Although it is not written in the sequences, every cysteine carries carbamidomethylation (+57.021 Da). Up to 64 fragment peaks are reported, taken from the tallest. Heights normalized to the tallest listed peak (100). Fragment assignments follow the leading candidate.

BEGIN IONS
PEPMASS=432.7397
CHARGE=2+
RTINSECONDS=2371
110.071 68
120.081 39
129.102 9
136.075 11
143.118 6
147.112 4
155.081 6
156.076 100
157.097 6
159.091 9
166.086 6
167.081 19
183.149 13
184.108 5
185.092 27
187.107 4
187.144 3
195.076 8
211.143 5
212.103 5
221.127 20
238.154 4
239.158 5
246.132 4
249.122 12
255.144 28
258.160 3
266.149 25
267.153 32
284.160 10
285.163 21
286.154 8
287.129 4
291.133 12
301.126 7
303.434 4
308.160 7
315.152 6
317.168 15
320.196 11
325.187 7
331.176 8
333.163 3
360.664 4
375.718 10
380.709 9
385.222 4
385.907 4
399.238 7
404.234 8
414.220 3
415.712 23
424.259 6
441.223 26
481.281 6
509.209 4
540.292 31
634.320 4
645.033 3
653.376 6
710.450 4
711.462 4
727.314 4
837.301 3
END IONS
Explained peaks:
* 156.076 = y1+
* 255.144 = y2+
* 441.223 = y3+
* 540.292 = y4+
* 653.376 = y5+
* 375.718 = y6++
* 212.103 = b2+
* 325.187 = b3+
* 424.259 = b4+
* 195.076 = b2-NH3+
* 308.160 = b3-NH3+
* 184.108 = a2+
* 183.149 = int. PL-CO
* 211.143 = int. PL
* 258.160 = int. VW-CO
* 286.154 = int. VW
* 385.222 = int. VWV
* 399.238 = int. LVW
* 110.071 = immonium H
* 159.091 = immonium W
Peptide: NPLVWVH (firm)
PTMs: none; Chemical formula: C42H61N11O9; Error: -0.6 ppm; Intensity explained: 46%; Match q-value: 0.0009; Species: Homo sapiens; Peptide ends: one end was not made by the enzyme

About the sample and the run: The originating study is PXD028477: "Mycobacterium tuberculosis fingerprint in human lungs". Species in the dataset: Homo sapiens and Mycobacterium tuberculosis H37Rv. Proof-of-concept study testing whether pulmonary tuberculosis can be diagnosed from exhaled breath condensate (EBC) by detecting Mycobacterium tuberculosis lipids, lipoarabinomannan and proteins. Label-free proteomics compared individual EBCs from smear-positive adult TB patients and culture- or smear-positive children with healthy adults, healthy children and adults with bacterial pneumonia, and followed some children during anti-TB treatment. Sample conditions: material: exhaled breath condensate; extract: total protein, trypsin digest. enzyme=trypsin. Instrument used: Q Exactive HF-X.